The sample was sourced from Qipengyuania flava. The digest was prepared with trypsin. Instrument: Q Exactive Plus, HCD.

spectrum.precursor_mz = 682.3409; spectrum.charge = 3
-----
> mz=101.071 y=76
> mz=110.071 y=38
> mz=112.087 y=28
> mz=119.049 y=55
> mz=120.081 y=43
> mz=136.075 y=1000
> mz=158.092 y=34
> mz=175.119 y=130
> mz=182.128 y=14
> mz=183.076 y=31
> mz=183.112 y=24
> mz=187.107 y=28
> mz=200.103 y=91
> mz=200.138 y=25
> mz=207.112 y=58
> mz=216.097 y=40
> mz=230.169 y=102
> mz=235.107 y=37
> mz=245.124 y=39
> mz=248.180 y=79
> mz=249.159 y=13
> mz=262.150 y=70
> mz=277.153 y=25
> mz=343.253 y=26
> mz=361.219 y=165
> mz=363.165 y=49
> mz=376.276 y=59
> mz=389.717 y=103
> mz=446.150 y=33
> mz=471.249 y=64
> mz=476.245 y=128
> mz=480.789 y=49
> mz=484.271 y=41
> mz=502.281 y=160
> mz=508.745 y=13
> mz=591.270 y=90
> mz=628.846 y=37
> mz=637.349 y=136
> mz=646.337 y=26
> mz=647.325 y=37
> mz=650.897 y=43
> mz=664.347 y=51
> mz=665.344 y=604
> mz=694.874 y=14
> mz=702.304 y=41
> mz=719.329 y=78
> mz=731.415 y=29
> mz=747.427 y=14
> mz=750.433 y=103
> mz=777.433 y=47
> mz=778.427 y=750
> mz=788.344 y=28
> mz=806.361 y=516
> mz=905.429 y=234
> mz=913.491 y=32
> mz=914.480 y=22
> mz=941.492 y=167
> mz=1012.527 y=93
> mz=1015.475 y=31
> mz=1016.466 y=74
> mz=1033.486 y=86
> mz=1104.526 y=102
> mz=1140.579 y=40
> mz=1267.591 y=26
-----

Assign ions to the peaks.
y1 +R at 175.119 | y2 +S at 262.150 | y3 +V at 361.219 | y4 +D at 476.245 | y5 +D at 591.270 | y6 +Q at 719.329 | y7 +S at 806.361 | y8 +V at 905.429 | y9 +Q at 1033.486 | y10 +A at 1104.526 | y11 +Y at 1267.591 | b4 at 502.281 | b5 +Y at 665.344 | b6 +L at 778.427 | b7 +Y at 941.492 | b8 +A at 1012.527 | b9 +Q at 1140.579 | y1-17 at 158.092 | y2-17 at 245.124 | y6-17 at 702.304 | y7-18 at 788.344 | y9-18 at 1015.475 | y9-17 at 1016.466 | b4-18 at 484.271 | a5 at 637.349 | a6 at 750.433 | a7 at 913.491 | internal-VS at 187.107 | internal-AQ at 200.103 | internal-YA-28 at 207.112 | internal-SQ at 216.097 | internal-YA at 235.107 | internal-YL-28 at 249.159 | internal-YL at 277.153 | internal-YAQ at 363.165 | internal-SQDD at 446.150 | immonium Q at 101.071 | immonium R-17 at 112.087 | immonium Y at 136.075 | intact tag at 230.169

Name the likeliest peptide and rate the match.
[+229.1629]-AGGSYLYAQVSQDDVSR
Assignment confidence: almost certain, 99%

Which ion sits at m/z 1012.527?
At m/z 1012.527: b8, corresponding to the first 8 residues (AGGSYLYA), charge 1+.

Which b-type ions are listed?
b4, b5, b6, b7, b8 and b9.

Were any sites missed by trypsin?
Count: 0.

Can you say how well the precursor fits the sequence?
Calculated m/z: 682.3428; error: -2.7 ppm.